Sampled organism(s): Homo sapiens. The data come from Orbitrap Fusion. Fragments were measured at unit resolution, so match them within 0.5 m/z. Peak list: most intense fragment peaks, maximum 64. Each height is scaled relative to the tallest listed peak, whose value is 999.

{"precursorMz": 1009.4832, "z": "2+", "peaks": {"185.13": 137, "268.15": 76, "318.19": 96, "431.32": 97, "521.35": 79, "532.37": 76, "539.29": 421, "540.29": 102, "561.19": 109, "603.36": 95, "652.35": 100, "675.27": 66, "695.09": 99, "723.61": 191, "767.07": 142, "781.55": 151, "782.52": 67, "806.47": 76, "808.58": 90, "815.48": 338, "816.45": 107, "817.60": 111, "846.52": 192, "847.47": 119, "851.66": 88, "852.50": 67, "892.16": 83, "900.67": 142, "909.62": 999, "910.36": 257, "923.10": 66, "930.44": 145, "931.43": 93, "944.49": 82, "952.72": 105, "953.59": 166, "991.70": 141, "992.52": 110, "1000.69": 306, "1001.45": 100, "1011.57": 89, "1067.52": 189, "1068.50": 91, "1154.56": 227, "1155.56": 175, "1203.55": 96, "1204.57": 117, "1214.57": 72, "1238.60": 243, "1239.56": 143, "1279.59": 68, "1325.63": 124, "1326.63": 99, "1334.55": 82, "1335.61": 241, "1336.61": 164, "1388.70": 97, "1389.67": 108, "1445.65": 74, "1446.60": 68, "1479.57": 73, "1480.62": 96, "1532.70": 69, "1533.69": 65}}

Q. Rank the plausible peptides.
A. LSPSTSGPHSHDYLPQER[+10.0083]
Conf.: 99%
Alternatives: -

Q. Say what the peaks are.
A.
* 185.13 = y1
* 521.35 = y4-18
* 539.29 = y4
* 540.29 = y4 13C
* 652.35 = y5
* 695.09 = y11(2+)
* 723.61 = y12(2+)
* 767.07 = y13(2+)
* 808.58 = y14-18(2+)
* 815.48 = y6
* 816.45 = y6 13C
* 817.60 = y14(2+)
* 909.62 = y16(2+)
* 930.44 = y7
* 931.43 = y7 13C
* 1000.69 = prec-18(2+)
* 1067.52 = y8
* 1068.50 = y8 13C
* 1154.56 = y9
* 1155.56 = y9 13C
* 1203.55 = b12
* 1388.70 = y11
* 1445.65 = y12
* 1446.60 = y12 13C
* 1479.57 = b14
* 1532.70 = y13
* 1533.69 = y13 13C

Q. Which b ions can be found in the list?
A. b12 and b14.